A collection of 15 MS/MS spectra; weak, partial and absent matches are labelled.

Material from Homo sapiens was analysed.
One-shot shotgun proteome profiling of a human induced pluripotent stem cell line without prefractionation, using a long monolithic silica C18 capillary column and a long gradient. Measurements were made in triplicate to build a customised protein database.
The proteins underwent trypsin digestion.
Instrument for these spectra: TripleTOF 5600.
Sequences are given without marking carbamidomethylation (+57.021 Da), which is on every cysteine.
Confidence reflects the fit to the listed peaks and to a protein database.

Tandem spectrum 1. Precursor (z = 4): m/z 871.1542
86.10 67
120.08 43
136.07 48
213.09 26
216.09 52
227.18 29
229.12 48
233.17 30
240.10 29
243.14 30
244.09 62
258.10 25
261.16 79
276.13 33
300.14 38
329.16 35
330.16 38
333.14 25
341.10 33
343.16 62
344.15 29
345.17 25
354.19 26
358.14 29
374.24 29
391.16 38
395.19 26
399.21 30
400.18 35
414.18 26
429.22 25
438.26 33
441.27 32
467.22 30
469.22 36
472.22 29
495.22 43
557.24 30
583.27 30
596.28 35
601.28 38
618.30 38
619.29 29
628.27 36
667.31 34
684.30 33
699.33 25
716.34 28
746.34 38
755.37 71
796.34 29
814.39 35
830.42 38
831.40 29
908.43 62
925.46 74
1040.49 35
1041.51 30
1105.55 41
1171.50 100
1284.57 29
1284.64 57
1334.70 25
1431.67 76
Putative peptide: INDQFAGYSQQDSQELLLFLMDGLHEDLNK
Estimated confidence: 0.90
Peak identities: imm L/I (86.10) | imm F (120.08) | imm Y (136.07) | y2 (261.16) | internal-FAG (276.13) | b3 (343.16) | internal-SQQ (344.15) | y3 (374.24) | internal-DQF (391.16) | internal-LHED (495.22) | y5-NH3 (601.28) | y5 (618.30) | y12(2+) (716.34) | b7 (746.34) | y6 (755.37) | y8-NH3 (908.43) | y8 (925.46) | y9 (1040.49) | y11 (1284.64) | y12 (1431.67)

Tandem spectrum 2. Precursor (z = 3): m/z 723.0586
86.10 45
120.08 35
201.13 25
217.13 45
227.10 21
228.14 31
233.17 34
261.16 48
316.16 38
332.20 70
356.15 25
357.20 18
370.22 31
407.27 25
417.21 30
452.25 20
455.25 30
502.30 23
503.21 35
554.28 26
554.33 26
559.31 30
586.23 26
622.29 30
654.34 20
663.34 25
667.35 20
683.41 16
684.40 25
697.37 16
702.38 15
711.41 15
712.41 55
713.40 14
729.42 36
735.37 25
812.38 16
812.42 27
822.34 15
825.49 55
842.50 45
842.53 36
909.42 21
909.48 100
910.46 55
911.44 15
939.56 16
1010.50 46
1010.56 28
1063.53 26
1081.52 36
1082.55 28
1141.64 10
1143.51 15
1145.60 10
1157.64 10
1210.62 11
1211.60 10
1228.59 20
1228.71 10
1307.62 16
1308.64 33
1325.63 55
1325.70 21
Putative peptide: LFALNLGLPFATPEEFFLK
Estimated confidence: 0.99
Peak identities: imm L/I (86.10) | imm F (120.08) | internal-PE (227.10) | a2 (233.17) | b2 (261.16) | b3 (332.20) | internal-PEE (356.15) | y3 (407.27) | internal-PFAT (417.21) | y7(2+) (455.25) | internal-PEEF (503.21) | y4 (554.33) | y11-H2O(2+) (654.34) | y11(2+) (663.34) | b7-H2O (711.41) | b7-NH3 (712.41) | b7 (729.42) | y6 (812.42) | b8-NH3 (825.49) | b8 (842.50) | y7 (909.48) | b9 (939.56) | y8 (1010.50) | y9-H2O (1063.53) | y10-H2O (1210.62) | y10-NH3 (1211.60) | y11-NH3 (1308.64) | y11 (1325.70)

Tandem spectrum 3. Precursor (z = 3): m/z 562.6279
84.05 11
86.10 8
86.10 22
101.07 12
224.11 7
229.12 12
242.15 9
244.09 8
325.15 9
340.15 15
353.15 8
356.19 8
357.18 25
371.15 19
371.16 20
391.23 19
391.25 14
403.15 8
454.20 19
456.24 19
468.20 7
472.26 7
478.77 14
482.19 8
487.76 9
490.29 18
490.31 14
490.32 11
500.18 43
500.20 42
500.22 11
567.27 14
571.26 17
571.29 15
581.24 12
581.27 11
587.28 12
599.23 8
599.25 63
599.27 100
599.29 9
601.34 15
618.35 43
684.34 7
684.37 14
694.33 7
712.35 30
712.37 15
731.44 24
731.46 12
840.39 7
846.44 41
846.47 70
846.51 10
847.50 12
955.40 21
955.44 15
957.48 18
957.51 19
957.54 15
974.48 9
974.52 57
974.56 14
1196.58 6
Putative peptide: PSGEEVLQDIQVMLK
Estimated confidence: 0.90
Peak identities: imm L/I (86.10) | imm Q (101.07) | internal-EV (229.12) | internal-LQ (242.15) | internal-QD (244.09) | b4-H2O (353.15) | internal-LQD (357.18) | b4 (371.16) | y3 (391.23) | internal-SGEE (403.15) | internal-VLQD (456.24) | internal-IQVM (472.26) | y8-H2O(2+) (478.77) | b5-H2O (482.19) | y8(2+) (487.76) | y4 (490.31) | b5 (500.20) | b6 (599.27) | y5-NH3 (601.34) | y5 (618.35) | b7-H2O (694.33) | b7 (712.35) | y6 (731.46) | y7 (846.47) | b9 (955.44) | y8-NH3 (957.51) | y8 (974.52) | b11 (1196.58)

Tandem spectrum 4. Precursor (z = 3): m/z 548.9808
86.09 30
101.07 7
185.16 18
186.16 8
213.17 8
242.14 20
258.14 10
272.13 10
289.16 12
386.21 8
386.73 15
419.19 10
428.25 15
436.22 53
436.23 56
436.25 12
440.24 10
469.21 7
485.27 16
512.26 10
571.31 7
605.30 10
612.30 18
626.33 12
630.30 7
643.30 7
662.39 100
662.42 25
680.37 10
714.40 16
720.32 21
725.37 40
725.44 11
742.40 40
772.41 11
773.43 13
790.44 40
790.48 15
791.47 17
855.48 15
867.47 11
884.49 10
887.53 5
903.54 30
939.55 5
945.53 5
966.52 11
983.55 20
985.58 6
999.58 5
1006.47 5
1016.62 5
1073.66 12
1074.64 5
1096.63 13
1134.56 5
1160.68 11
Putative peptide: VLGNTSGLLQLLFNR
Estimated confidence: 0.99
Peak identities: y2-NH3 (272.13) | y2 (289.16) | y3 (436.23) | b5 (485.27) | b7-NH3 (612.30) | y5 (662.39) | b8-NH3 (725.37) | b8 (742.40) | y14(2+) (773.43) | b9 (855.48) | y7 (903.54) | b10-NH3 (966.52) | b10 (983.55) | y8-NH3 (999.58) | y8 (1016.62) | y9 (1073.66) | b11 (1096.63) | y10 (1160.68)

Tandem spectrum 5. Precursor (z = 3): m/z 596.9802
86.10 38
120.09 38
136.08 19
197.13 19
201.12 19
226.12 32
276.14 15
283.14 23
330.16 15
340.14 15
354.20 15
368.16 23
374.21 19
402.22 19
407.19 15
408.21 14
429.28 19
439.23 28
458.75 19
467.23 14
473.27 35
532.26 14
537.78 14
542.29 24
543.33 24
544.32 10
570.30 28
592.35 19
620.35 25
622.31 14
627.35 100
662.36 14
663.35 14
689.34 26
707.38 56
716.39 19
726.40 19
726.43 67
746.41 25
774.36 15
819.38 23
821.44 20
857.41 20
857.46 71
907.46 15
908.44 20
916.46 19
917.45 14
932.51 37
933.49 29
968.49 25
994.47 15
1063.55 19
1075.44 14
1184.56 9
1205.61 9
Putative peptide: YPLVFSPQMVGFYIK
Estimated confidence: 0.99
Peak identities: imm L/I (86.10) | imm Y (136.08) | b3 (374.21) | internal-VGFY (467.23) | b4 (473.27) | b5 (620.35) | y5 (627.35) | b6 (707.38) | y6 (726.43) | y7 (857.46) | b8 (932.51) | y8-NH3 (968.49) | b9 (1063.55)

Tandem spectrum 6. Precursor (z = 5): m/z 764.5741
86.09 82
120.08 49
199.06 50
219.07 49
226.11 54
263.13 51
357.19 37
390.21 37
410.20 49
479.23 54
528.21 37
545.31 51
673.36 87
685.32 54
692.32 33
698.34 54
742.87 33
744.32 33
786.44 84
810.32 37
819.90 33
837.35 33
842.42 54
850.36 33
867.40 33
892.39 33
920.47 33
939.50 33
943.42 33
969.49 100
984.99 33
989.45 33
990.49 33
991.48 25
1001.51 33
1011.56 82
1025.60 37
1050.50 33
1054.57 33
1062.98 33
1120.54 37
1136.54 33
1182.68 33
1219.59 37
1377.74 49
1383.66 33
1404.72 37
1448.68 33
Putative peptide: SMMQTLAQNPDFAAQMMVNVPLFAGNPQLQEQLR
Estimated confidence: 0.60
Peak identities: y4 (545.31) | y5 (673.36) | b6 (692.32) | y6 (786.44) | y8 (1011.56)

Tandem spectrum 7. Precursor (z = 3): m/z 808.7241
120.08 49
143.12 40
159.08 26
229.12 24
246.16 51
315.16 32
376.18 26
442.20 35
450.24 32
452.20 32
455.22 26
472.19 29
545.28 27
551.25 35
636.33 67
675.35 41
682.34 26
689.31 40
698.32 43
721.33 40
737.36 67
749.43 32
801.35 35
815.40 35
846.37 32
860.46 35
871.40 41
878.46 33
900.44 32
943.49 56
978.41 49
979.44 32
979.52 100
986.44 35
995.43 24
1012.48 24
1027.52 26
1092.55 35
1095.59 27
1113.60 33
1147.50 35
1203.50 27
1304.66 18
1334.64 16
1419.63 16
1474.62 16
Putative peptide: VFMEDVGAEPGSILTELGGFEVK
Estimated confidence: 0.90
Peak identities: imm F (120.08) | y6 (636.33) | b6 (721.33) | y7 (749.43) | y8-H2O (860.46) | y8 (878.46) | b9 (978.41) | y9 (979.52)

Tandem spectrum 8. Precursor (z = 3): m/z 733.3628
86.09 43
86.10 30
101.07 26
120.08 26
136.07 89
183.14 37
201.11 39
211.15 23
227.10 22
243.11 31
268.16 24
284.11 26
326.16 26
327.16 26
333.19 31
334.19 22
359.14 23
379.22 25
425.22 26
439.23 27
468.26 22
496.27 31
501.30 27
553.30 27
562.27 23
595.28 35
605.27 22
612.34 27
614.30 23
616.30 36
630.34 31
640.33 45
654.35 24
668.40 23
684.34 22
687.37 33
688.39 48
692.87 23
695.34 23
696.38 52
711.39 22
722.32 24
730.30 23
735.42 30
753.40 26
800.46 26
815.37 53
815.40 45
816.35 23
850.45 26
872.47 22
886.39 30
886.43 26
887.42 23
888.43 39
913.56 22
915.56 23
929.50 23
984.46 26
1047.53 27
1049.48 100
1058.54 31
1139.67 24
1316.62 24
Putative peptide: ADPIVGSLEPGIYAGYFDWK
Estimated confidence: 0.90
Peak identities: imm L/I (86.10) | y2 (333.19) | b5 (496.27) | b6 (553.30) | y4 (595.28) | b7 (640.33) | b8-H2O (735.42) | b8 (753.40) | y6 (815.37) | y7 (886.39) | y8 (1049.48) | y11 (1316.62)

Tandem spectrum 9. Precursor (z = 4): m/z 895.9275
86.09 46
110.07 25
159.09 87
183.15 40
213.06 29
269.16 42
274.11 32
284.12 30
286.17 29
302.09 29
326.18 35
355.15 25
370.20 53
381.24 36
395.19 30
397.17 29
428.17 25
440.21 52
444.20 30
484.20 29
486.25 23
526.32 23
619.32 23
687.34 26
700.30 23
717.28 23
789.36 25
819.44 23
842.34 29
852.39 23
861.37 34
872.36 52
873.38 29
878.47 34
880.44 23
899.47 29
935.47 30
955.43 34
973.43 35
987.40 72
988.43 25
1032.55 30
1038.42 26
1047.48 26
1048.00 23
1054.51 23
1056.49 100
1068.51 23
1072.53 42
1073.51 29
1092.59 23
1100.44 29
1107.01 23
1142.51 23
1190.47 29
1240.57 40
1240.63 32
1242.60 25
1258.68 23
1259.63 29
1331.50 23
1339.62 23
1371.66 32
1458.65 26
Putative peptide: VVSLNGELGDSWIVPLDNLTKDDLDEEEDTHL
Estimated confidence: 0.60
Peak identities: imm H (110.07) | y2 (269.16) | b3 (286.17) | y3 (370.20) | internal-PLDN (440.21) | y7 (872.36) | y8 (987.40) | y18-H2O(2+) (1047.48) | b11-NH3 (1054.51) | y18(2+) (1056.49) | y9 (1100.44) | b12-NH3 (1240.57) | y12 (1458.65)

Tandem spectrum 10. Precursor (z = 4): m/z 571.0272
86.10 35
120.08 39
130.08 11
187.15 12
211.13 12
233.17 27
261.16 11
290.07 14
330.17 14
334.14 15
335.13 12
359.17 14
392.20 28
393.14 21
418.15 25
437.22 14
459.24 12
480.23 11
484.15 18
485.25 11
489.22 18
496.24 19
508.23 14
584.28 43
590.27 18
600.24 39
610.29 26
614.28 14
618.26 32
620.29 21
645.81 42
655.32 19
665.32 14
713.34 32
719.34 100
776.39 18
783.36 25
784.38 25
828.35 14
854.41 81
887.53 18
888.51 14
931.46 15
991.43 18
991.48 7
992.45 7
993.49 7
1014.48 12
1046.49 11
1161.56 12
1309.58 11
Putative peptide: AGCEVTILFADLHAYLDNMK
Estimated confidence: 0.90
Peak identities: imm L/I (86.10) | imm F (120.08) | internal-LF (261.16) | internal-EVT (330.17) | internal-FAD (334.14) | y3 (392.20) | b4 (418.15) | internal-LHAY (485.25) | y4-H2O (489.22) | y8(2+) (496.24) | b6-H2O (600.24) | y10(2+) (610.29) | b6 (618.26) | y11(2+) (645.81) | b7-H2O (713.34) | y12(2+) (719.34) | y6 (783.36) | y7 (854.41) | b9 (991.48) | b18-H2O(2+) (993.49)

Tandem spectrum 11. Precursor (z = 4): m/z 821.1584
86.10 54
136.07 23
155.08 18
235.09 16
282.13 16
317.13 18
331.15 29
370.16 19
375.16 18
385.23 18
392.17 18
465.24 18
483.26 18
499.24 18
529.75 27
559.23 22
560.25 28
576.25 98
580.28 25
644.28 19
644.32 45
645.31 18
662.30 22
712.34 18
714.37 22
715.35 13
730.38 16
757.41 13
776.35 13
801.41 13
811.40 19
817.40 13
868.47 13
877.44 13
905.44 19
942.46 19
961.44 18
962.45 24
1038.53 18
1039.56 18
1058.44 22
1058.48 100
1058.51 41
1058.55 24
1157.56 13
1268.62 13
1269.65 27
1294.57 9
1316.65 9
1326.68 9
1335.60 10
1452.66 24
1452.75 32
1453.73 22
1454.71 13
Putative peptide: GQLCGVVLDLIPSNLSYPSPIPGSQLPSGCR
Estimated confidence: 0.90
Peak identities: imm L/I (86.10) | imm Y (136.07) | y3 (392.17) | internal-PSNLS (499.24) | y10(2+) (529.75) | y5-NH3 (559.23) | y5 (576.25) | internal-PSNLSY (662.30) | b7 (714.37) | y7 (817.40) | b9 (942.46) | y9 (961.44) | b10-NH3 (1038.53) | y10 (1058.51) | y12 (1268.62) | y14 (1452.75)

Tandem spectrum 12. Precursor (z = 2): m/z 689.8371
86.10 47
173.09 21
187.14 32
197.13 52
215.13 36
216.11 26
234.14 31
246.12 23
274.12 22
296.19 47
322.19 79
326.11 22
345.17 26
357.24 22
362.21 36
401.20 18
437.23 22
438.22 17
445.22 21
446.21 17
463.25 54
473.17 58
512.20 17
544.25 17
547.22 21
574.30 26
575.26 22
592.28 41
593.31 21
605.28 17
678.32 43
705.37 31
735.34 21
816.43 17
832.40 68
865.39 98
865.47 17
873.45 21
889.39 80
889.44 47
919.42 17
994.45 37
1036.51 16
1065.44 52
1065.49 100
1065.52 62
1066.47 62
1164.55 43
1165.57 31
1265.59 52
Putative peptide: ITVAECIETQSK
Estimated confidence: 0.90
Peak identities: imm L/I (86.10) | a2 (187.14) | b2-H2O (197.13) | b2 (215.13) | y2 (234.14) | b3-H2O (296.19) | y3-NH3 (345.17) | y3 (362.21) | internal-TVAE (401.20) | y4 (463.25) | y5-NH3 (575.26) | y5 (592.28) | y6 (705.37) | y7 (865.39) | y8 (994.45) | y9 (1065.49) | y10 (1164.55) | y11 (1265.59)

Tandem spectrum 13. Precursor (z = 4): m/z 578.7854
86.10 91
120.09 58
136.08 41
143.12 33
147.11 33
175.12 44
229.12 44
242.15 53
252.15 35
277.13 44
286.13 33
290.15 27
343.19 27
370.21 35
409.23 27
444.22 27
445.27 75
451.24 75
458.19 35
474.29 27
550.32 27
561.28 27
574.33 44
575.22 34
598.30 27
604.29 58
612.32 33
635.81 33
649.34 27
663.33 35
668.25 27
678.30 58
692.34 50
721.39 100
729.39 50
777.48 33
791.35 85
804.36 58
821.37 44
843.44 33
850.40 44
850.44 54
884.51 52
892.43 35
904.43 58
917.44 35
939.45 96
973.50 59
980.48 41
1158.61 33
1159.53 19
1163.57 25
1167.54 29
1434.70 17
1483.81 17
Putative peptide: LQQYEEIIQSTEEFENALK
Estimated confidence: 0.99
Peak identities: imm L/I (86.10) | y1 (147.11) | b2 (242.15) | b3 (370.21) | y4 (445.27) | y5 (574.33) | y6 (721.39) | b6 (791.35) | y7 (850.44) | b7 (904.43) | y10 (1167.54)

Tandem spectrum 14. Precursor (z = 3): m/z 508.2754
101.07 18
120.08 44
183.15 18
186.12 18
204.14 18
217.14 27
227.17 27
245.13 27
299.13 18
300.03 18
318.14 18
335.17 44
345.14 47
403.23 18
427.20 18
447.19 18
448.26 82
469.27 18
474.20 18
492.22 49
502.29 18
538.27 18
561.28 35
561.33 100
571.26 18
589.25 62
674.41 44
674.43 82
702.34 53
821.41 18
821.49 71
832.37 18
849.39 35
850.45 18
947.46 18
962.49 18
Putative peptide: TDQFPLFLIIMGK
Estimated confidence: 0.99
Peak identities: imm Q (101.07) | imm F (120.08) | y2-H2O (186.12) | internal-LI (227.17) | internal-FP (245.13) | y3 (335.17) | b3 (345.14) | y4 (448.26) | b4-H2O (474.20) | b4 (492.22) | p-H2O(3+) (502.29) | y5 (561.33) | b5-H2O (571.26) | b5 (589.25) | y6 (674.43) | b6 (702.34) | y7 (821.49) | b7-NH3 (832.37) | b8 (962.49)

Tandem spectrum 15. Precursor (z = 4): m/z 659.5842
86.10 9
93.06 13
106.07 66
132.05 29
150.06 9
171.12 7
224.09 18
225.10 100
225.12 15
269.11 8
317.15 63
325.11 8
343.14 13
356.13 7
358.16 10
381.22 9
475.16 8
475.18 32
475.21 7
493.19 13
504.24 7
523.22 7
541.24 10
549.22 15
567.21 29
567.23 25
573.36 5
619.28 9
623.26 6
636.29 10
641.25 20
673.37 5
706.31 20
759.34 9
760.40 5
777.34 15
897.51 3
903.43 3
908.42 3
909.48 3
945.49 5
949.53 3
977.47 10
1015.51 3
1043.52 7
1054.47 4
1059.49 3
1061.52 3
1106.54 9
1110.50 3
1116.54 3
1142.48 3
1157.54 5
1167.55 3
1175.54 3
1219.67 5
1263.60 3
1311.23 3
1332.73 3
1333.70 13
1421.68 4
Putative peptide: LPFYDLLDELIKPTSLASDNSQR
Estimated confidence: 0.90
Peak identities: y5 (619.28) | b5 (636.29) | y6 (706.31) | y7-H2O (759.34) | y7 (777.34) | y9 (977.47) | b9 (1106.54) | y11-H2O (1157.54) | y11 (1175.54) | b11 (1332.73)